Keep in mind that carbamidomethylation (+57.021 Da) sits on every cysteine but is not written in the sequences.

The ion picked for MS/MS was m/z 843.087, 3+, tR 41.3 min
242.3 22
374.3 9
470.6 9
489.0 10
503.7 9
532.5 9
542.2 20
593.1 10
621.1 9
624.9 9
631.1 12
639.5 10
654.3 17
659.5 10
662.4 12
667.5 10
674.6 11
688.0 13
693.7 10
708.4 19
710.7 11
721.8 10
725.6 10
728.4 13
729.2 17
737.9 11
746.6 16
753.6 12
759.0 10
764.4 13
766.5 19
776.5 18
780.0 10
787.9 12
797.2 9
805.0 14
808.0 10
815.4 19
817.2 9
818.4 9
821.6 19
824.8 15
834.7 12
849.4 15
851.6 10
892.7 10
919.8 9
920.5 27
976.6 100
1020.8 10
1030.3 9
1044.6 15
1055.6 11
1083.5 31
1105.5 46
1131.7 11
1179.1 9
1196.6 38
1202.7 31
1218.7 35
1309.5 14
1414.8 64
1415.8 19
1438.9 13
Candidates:
* GHIDPDDVAYLILEPIQGEGGYR [90%]
Modified residues: none | Formula: C113H171N29O37 | Explained intensity: 32% | Bond coverage: 8 of 22 | Observed mass: 2526.239 Da | Order not fixed by the main ion series: G1-V8, P15-I16, Q17-R23
Fragment matches:
ion	m/z
y9^2	489.0
y7	766.5
b14^2	776.5
b8	849.4
b9	920.5
y9	976.6
b10	1083.5
y10	1105.5
b11	1196.6
y11	1218.7

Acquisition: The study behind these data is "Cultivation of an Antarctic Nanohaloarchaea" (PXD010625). Conditions of this sample: run type: fraction series; organism: Candidatus Nanohaloarchaeum antarcticus with Halorubrum lacusprofundi (enrichment co-culture); material: cells (whole cell protein extract); extract: SDS-PAGE gel slice, in-gel trypsin digest; fraction: gel slice 52-95 kDa. Protease for the digest: trypsin. These spectra were measured on Orbitrap Fusion Lumos. Fragments were measured at unit resolution, so match them within 0.5 m/z.